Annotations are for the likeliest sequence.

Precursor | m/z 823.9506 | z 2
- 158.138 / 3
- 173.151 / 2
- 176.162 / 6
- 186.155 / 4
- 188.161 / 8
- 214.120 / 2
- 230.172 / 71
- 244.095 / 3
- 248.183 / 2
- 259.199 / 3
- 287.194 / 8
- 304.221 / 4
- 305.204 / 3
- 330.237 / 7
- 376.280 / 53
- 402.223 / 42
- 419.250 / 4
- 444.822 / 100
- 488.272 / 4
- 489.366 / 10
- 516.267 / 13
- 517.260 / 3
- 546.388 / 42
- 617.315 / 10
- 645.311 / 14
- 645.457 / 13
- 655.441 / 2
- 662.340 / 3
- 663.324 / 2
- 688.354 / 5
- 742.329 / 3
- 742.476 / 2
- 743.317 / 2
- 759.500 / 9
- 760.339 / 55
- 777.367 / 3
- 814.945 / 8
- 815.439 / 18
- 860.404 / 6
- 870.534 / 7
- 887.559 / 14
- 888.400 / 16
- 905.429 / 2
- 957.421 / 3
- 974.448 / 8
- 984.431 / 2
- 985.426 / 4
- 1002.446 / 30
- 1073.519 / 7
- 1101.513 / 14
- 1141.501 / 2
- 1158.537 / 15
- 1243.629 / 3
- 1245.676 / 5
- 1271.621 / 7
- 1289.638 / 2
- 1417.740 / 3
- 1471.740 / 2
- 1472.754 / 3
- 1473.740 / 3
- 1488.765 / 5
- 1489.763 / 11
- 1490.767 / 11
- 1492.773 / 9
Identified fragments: 376.280 -> y1+, 489.366 -> y2+, 546.388 -> y3+, 645.457 -> y4+, 759.500 -> y5+, 887.559 -> y6+, 1245.676 -> y9+, 287.194 -> b1+, 402.223 -> b2+, 516.267 -> b3+, 645.311 -> b4+, 760.339 -> b5+, 888.400 -> b6+, 1002.446 -> b7+, 1101.513 -> b8+, 1158.537 -> b9+, 1271.621 -> b10+, 742.476 -> y5-NH3+, 870.534 -> y6-NH3+, 742.329 -> b5-H2O+, 743.317 -> b5-NH3+, 984.431 -> b7-H2O+, 1141.501 -> b9-NH3+, 259.199 -> a1+, 488.272 -> a3+, 617.315 -> a4+, 860.404 -> a6+, 974.448 -> a7+, 1073.519 -> a8+, 1243.629 -> a10+, 814.945 -> parent-H2O++, 815.439 -> parent-NH3++, 214.120 -> internal NV, 244.095 -> internal NE, 230.172 -> whole tag
First choice: (+229.16)-GDNEDQNVGIK(+229.16) [secure, 99%]
Molecular formula: C63[13C]8H117N17[15N]2O25
Precursor error: +11.5 ppm
Intensity explained: 71%
Cleavages seen: 10 of 10
Stretches of unproven order: none

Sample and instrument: A single TMT-labelled proteomics run of an Erwinia sample, apparently testing acquisition settings (Top10 HCD, isolation width 2, stepped collision energy 45, 60 min gradient). Digest: trypsin. The fragments were produced by HCD.